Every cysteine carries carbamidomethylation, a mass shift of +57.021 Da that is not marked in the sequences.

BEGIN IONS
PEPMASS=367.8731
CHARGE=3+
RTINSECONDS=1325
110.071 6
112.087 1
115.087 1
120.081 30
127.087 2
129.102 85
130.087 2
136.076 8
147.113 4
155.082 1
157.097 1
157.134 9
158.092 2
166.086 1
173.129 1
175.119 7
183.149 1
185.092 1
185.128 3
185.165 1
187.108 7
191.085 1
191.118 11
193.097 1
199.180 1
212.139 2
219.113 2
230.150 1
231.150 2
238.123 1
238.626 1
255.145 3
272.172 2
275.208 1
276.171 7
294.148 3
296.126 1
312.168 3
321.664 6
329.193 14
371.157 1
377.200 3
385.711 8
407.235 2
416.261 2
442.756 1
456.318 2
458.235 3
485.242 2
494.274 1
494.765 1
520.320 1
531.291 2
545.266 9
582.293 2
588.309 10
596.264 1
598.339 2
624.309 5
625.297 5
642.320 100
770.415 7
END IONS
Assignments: y1 = 175.12, y2 = 272.17, y3 = 329.19, y4 = 458.24, y5 = 545.27, y6 = 642.32, y6++ = 321.66, y7 = 770.42, y7++ = 385.71, y9++ = 494.77, b2 = 185.13, y1-NH3 = 158.09, y2-NH3 = 255.15, y3-NH3 = 312.17, y6-H2O = 624.31, y6-NH3 = 625.30, y7-NH3++ = 377.20, a2 = 157.13, GP-CO internal = 127.09, GP internal = 155.08, PS-CO internal = 157.10, PS internal = 185.09, AF-CO internal = 191.12, AF internal = 219.11, FK internal = 276.17, PSEG internal = 371.16, Imm-R-NH3 = 112.09, Imm-F = 120.08
First choice: IAFKPSEGPR
Probability correct: 99%
Not ruled out: none close
Modifications: none
Monoisotopic mass: 1100.5978 Da
Explained intensity: 60%
Bond coverage: 9 of 9
Neutral mass: 1100.597 Da
Residues whose order the peaks leave open: none

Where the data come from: Conditions of this sample: run type: standard. For these spectra the fragmentation method was HCD. Origin: chemical peptide synthesis.